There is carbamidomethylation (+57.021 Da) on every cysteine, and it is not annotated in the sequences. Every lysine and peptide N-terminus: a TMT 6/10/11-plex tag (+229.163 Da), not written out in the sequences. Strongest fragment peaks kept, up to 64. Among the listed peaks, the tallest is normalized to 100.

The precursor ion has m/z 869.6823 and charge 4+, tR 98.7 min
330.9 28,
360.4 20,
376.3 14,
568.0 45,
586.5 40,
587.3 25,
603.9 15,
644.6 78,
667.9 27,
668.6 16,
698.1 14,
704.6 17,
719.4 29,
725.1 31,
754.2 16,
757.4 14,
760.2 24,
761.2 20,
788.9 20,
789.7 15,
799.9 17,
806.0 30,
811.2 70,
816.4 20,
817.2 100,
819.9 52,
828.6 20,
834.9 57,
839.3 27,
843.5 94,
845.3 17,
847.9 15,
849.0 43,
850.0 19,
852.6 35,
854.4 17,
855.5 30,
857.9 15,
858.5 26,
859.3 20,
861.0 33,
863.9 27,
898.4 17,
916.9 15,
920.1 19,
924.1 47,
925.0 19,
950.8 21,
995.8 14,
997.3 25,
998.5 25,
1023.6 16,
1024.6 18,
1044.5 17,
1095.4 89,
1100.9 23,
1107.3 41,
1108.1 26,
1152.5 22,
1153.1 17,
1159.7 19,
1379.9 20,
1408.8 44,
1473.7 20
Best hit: AFRDPLQDDTGMYVTEEVTSSEDQRK
Confidence in the match: strong
Mods: only the fixed ones
Molecular formula: C142[13C]8H237N37[15N]2O53S
Matched intensity: 24%
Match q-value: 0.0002
Source protein: 1-phosphatidylinositol 3-phosphate 5-kinase (Pikfyve, Q9Z1T6)
Position in protein: 1013-1038
Taxon: Mus musculus
Precursor neutral mass: 3474.700 Da
Explained peaks: 330.9 = y3++, 360.4 = b4++, 376.3 = y1, 644.6 = b9++, 704.6 = y10++, 719.4 = b4, 757.4 = y4-H2O, 788.9 = b12++, 816.4 = b5, 920.1 = b14++ or y22+++, 950.8 = y14++, 1044.5 = y16++, 1095.4 = y17++, 1152.5 = y18++, 1408.8 = b23++

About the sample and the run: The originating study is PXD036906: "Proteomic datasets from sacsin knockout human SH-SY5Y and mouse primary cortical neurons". The sample was sourced from Mus musculus. Protease for the digest: trypsin. How were the ions fragmented? By CID. Fragment m/z values are accurate only to about 0.5.